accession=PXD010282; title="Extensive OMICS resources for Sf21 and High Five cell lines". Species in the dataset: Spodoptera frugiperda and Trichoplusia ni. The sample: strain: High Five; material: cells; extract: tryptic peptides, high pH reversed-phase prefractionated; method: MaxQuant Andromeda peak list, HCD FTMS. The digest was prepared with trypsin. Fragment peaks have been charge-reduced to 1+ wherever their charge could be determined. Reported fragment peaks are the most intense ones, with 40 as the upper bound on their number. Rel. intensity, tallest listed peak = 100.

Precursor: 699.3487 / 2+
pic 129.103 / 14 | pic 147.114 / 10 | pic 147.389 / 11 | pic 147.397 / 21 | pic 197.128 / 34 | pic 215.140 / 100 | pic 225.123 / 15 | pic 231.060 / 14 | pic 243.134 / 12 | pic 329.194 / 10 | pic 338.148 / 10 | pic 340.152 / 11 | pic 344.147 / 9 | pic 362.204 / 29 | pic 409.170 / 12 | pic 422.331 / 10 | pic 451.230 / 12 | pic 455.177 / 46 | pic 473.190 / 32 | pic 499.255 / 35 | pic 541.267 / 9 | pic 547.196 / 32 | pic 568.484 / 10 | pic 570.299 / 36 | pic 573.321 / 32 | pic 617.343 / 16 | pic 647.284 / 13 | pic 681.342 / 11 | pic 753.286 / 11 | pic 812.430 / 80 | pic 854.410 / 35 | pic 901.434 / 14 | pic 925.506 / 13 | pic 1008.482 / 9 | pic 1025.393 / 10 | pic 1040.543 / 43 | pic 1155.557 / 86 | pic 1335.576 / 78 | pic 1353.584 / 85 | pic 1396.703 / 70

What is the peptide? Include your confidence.
EIDDLIEAHSQK
Assignment confidence: secure
Other possibilities: nothing close

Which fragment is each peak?
ion	m/z
y1	147.114
y3	362.204
y4	499.255
y5	570.299
y7	812.430
y8	925.506
y9	1040.543
y10	1155.557
b2	243.134
b4	473.190
y1-18	129.103
b2-18	225.123
b3-18	340.152
b4-18	455.177
b6-18	681.342
a2	215.140
int DD	231.060
int EAH	338.148
int IDD	344.147
int IEAH	451.230

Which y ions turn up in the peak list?
y1, y3, y4, y5, y7, y8, y9 and y10.

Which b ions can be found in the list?
b2 and b4.

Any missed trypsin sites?
Zero missed sites.